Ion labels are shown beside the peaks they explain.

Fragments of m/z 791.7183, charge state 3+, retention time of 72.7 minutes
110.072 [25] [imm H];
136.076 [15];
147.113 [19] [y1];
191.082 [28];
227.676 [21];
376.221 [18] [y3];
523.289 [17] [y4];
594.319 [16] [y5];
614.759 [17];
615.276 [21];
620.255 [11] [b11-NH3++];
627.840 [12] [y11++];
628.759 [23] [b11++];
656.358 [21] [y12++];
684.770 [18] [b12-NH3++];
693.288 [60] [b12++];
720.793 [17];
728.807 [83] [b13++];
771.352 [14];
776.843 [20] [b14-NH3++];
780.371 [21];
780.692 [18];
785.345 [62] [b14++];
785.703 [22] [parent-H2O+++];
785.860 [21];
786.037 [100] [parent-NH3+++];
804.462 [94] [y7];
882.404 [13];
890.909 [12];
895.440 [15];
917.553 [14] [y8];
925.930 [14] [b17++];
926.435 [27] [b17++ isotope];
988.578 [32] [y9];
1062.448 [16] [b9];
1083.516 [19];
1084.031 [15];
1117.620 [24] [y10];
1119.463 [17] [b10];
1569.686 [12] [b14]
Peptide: KGETFSC(cam)MVGHEALPLAFTQK + a sodium ion in place of a proton (+21.982 Da) (site open), probability 0.90
Precursor neutral mass: 2372.133 Da

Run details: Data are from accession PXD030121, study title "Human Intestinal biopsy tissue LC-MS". The sample was prepared from Homo sapiens. Sample conditions: material: colon biopsy tissue; clinical group: severe ulcerative colitis; treatment: none (no infliximab history). Proteins were subjected to digestion with trypsin. Tandem mass spectra were obtained on Orbitrap Exploris 480 by means of HCD fragmentation.